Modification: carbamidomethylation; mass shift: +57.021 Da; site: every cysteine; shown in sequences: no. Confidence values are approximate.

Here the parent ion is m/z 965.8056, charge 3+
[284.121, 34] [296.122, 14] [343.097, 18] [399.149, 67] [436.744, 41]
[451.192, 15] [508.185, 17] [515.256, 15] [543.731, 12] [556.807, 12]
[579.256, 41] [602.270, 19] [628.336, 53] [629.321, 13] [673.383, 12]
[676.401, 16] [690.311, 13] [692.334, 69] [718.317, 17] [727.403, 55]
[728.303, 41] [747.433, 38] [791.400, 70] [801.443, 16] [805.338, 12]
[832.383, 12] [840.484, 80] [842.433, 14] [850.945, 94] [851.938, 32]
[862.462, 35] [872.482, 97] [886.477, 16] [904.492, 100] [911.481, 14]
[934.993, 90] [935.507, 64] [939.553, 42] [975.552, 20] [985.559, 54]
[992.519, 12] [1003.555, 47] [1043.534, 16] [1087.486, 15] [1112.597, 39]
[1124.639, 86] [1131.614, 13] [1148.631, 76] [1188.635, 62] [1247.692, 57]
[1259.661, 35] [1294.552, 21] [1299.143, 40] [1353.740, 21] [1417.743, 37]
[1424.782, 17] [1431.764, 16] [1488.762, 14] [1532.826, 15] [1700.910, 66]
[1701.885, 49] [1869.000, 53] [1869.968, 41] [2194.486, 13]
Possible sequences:
  ISM[Oxidation]CPLSETCVIAGTAGQVLVLQM[Oxidation]ER: 99%
Elemental formula: C120H207N33O41S4
Mass error: -2.1 ppm
Bond coverage: 16 of 25
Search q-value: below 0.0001
Stretches of unproven order: I1-C4, P5-L6, E8-C10, G14-T15, M24-R26
Fragment assignments:
| m/z | ion |
|---|---|
| 451.192 | y3 |
| 579.256 | y4 |
| 692.334 | y5 |
| 791.400 | y6 |
| 904.492 | y7 |
| 1003.555 | y8 |
| 1131.614 | y9 |
| 1188.635 | y10 |
| 1259.661 | y11 |
| 1417.743 | y13 |
| 1488.762 | y14 |
| 801.443 | y15(2+) |
| 1700.910 | y16 |
| 508.185 | b4 |
| 718.317 | b6 |
| 805.338 | b7 |
| 1294.552 | b11 |
| 515.256 | y4-CH4SO |
| 628.336 | y5-CH4SO |
| 727.403 | y6-CH4SO |
| 840.484 | y7-CH4SO |
| 886.477 | y7-H2O |
| 939.553 | y8-CH4SO |
| 985.559 | y8-H2O |
| 1124.639 | y10-CH4SO |
| 1353.740 | y13-CH4SO |
| 1424.782 | y14-CH4SO |

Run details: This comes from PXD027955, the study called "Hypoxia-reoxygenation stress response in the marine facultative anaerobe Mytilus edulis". Sample organism: Mytilus edulis. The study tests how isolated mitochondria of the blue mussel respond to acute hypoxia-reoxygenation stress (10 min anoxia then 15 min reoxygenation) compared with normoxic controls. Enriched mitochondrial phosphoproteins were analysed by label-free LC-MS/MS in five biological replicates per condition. Proteolytic enzyme: trypsin. The data come from Q Exactive.